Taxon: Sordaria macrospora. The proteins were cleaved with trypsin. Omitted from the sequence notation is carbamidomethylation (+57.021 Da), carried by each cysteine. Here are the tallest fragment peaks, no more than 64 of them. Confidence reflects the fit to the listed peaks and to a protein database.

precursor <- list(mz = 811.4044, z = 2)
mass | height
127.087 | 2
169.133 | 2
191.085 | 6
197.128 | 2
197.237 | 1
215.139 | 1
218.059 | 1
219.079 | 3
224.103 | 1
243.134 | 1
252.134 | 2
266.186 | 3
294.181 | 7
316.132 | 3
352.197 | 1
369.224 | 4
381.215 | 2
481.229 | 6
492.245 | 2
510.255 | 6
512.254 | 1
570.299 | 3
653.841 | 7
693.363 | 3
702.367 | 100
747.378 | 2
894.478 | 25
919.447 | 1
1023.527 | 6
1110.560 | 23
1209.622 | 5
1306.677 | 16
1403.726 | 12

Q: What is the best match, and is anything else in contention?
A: M[+15.9949]APPVSEPNLGGSPPR (almost certain, 99%)

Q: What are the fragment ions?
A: 169.133 = internal PV-CO; 191.085 = a2; 197.128 = internal PV; 219.079 = b2; 252.134 = b3-CH4SO; 294.181 = internal PPV; 316.132 = b3; 352.197 = y3-NH3; 369.224 = y3; 381.215 = internal PPVS; 510.255 = internal PPVSE; 512.254 = b5; 570.299 = y6; 653.841 = y13^2+; 693.363 = y14-H2O^2+; 702.367 = y14^2+; 894.478 = y9; 1023.527 = y10; 1110.560 = y11; 1209.622 = y12; 1306.677 = y13; 1403.726 = y14

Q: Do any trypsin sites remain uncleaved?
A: Missed cleavages: none.

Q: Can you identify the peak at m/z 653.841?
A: The peak at m/z 653.841 comes from y13^2+, that is, the last 13 residues (PVSEPNLGGSPPR), charge 2+.

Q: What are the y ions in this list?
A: y3, y6, y9, y10, y11, y12, y13 and y14.